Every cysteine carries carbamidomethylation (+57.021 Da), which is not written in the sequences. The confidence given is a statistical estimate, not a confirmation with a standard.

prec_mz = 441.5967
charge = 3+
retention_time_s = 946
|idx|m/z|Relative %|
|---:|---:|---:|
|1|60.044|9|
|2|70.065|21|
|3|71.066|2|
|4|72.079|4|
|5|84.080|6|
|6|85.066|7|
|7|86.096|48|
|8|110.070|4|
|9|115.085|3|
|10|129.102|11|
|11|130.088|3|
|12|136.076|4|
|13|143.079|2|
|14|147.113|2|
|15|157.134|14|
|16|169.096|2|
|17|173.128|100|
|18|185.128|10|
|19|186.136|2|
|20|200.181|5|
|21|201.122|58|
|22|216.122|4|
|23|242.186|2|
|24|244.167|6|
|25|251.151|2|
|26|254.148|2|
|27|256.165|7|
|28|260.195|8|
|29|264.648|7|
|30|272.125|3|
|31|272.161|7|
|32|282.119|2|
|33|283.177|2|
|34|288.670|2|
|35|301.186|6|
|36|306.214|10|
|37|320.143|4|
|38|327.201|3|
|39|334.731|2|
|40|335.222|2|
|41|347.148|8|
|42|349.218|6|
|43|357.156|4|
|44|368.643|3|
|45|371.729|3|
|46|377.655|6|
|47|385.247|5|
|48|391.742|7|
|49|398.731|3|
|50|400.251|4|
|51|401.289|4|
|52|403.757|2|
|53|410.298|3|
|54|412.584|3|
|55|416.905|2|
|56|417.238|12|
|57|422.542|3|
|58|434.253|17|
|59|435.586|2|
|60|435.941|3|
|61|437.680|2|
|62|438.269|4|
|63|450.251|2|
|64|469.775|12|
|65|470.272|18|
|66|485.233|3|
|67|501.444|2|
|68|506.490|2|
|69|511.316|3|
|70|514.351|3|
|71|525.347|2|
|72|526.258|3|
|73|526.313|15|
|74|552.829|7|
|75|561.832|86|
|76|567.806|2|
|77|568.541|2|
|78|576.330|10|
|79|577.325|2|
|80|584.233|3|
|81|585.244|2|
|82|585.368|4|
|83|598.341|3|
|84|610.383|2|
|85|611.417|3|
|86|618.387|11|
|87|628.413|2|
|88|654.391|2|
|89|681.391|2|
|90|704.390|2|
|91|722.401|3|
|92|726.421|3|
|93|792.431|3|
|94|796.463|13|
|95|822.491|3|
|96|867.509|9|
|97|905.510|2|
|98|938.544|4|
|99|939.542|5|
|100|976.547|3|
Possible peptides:
1. SLALAAAAEHKLK (confidence 99%)
Modified residues: none
Molecular formula: C59H103N17O17
Monoisotopic mass: 1321.7718 Da
Matched intensity: 65%
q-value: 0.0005
From protein: Sperm equatorial segment protein 1 (SPESP1, A0A9L0RL64)
Taxon: Equus caballus
Measured neutral mass: 1321.768 Da
Assignments:
a1: 60.044
immonium K-NH3: 84.080
immonium L/I: 86.096
immonium H: 110.070
y1-H2O: 129.102
y1-NH3: 130.088
y1: 147.113
internal LA-CO: 157.134
a2: 173.128
internal LA: 185.128
y3-NH3++: 186.136
b2: 201.122
y2-H2O: 242.186
a3: 244.167
b3-H2O: 254.148
internal ALA: 256.165
y2: 260.195
internal AAE: 272.125
b3: 272.161
internal ALAA: 327.201
b4: 385.247
y7++: 398.731
y12+++: 412.584
y8++: 434.253
parent-H2O+++: 435.586
b5-H2O: 438.269
y9++: 469.775
y4: 525.347
y10++: 526.313
y11-H2O++: 552.829
y11++: 561.832
y12++: 618.387
y5: 654.391
y7: 796.463
y8: 867.509
y9: 938.544

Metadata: This one is from Equus caballus. Sample details: material: spermatozoa; method: reversed-phase UHPLC, positive ESI, Q-TOF, auto MS/MS, label-free. Cleaved with trypsin. Fragmentation: CID.